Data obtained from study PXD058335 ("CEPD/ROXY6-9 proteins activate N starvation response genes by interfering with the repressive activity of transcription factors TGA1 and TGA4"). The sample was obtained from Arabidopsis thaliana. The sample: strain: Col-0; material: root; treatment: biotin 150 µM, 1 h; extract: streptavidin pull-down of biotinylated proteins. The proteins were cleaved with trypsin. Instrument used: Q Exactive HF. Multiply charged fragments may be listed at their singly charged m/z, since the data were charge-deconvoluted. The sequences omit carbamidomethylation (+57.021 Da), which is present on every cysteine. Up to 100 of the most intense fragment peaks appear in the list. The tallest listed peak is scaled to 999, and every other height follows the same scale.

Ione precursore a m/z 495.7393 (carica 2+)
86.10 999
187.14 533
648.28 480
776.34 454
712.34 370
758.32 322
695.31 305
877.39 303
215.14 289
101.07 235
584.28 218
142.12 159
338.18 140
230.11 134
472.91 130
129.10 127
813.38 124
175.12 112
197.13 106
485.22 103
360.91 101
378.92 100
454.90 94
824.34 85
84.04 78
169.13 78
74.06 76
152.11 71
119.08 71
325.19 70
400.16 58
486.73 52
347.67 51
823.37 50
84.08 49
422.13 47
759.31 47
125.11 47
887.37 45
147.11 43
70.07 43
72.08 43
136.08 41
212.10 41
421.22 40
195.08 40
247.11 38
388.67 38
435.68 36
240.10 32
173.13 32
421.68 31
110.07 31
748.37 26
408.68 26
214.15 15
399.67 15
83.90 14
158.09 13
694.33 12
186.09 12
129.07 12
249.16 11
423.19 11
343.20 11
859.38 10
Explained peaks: 175.12 (y1) | 338.18 (y2) | 485.22 (y3) | 648.28 (y4) | 776.34 (y5) | 388.67 (y5++) | 877.39 (y6) | 215.14 (b2) | 343.20 (b3) | 158.09 (y1-NH3) | 421.22 (y3-CH4SO) | 584.28 (y4-CH4SO) | 712.34 (y5-CH4SO) | 759.31 (y5-NH3) | 813.38 (y6-CH4SO) | 859.38 (y6-H2O) | 197.13 (b2-H2O) | 325.19 (b3-H2O) | 187.14 (a2) | 486.73 (prec-H2O++) | 212.10 (internal TQ-H2O) | 230.11 (internal TQ) | 74.06 (immonium T) | 84.04 (immonium Q-NH3) | 86.10 (immonium L/I) | 101.07 (immonium Q) | 136.08 (immonium Y)
Interpretation: LTQYM(ox)YR (very strong, 99%)
Molecular formula: C44H67N11O13S; Calculated monoisotopic mass: 989.4641 Da; Precursor error: -0.0 ppm